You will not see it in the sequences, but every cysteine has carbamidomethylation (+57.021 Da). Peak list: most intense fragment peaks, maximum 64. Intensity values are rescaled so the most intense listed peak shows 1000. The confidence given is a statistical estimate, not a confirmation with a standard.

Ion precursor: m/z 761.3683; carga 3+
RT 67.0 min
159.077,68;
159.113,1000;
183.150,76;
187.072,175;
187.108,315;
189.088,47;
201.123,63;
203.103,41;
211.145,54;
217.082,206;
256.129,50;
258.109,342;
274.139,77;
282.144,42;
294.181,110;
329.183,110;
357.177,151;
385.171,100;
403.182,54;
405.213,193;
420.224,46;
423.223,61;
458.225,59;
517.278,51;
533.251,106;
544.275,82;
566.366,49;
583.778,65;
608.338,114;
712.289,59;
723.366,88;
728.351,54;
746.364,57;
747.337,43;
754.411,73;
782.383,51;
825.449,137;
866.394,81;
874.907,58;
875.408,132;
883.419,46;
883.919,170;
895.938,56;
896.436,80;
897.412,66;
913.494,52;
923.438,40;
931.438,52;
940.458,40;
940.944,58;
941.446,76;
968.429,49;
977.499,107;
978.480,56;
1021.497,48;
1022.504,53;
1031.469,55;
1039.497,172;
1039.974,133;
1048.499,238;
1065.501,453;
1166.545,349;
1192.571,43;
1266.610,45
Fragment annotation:
a2	159.113
int(LP-28)	183.150
b2	187.108
int(SE-28)	189.088
int(LP)	211.145
int(SE)	217.082
b3-18	256.129
b3	274.139
y2	294.181
b4-18	385.171
b4	403.182
y3-18	405.213
y3	423.223
y5	608.338
b15^2+	866.394
y14-18^2+	874.907
y14-17^2+	875.408
y14^2+	883.919
y15^2+	940.458
y17-18^2+	1039.497
y17-17^2+	1039.974
y17^2+	1048.499
Candidate: SVSELPIMHQDWLNGKEFK plus an aluminium ion in place of three protons (+23.958 Da), site not determined (prob. 40%)
Measured neutral mass: 2281.083 Da

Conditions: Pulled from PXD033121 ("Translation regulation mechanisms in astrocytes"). Sample species: Mus musculus. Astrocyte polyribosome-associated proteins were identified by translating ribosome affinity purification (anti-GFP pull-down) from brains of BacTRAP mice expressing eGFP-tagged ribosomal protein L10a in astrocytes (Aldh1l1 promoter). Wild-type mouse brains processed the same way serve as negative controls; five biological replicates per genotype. The proteins had been digested by trypsin. Spectra were acquired by HCD fragmentation; the instrument was Q Exactive HF.